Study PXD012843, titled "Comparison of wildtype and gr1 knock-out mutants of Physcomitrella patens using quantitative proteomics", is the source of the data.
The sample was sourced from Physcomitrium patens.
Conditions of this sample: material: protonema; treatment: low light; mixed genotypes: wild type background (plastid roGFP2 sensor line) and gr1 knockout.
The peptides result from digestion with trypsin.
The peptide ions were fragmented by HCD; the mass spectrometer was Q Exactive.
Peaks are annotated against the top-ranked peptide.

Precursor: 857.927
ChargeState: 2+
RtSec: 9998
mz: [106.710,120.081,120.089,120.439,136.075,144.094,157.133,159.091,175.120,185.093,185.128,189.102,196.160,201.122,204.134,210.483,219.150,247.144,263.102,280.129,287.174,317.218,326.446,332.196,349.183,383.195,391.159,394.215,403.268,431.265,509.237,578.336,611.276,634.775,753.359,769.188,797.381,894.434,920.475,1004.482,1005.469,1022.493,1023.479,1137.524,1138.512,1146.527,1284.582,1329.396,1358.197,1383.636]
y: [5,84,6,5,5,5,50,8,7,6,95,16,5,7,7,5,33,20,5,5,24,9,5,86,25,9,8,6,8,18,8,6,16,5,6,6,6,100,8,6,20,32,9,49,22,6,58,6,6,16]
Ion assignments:
m/z 175.120: y1
m/z 349.183: y3
m/z 611.276: y5
m/z 797.381: y7
m/z 894.434: y8
m/z 1022.493: y9
m/z 1137.524: y10
m/z 1284.582: y11
m/z 1383.636: y12
m/z 185.128: b2
m/z 332.196: b3
m/z 431.265: b4
m/z 578.336: b5
m/z 1004.482: y9-18
m/z 1005.469: y9-17
m/z 157.133: a2
m/z 403.268: a4
m/z 185.093: internal-PS
m/z 219.150: internal-FV-28
m/z 247.144: internal-FV
m/z 263.102: internal-FD
m/z 391.159: internal-FDQ
m/z 394.215: internal-FVF
m/z 509.237: internal-FVFD
m/z 120.081: F immonium
First choice: AIFVFDQPSVFDSSR, 99%
Elemental formula: C79H115N19O24
Monoisotopic mass: 1713.8362 Da
Bonds covered: 10 of 14
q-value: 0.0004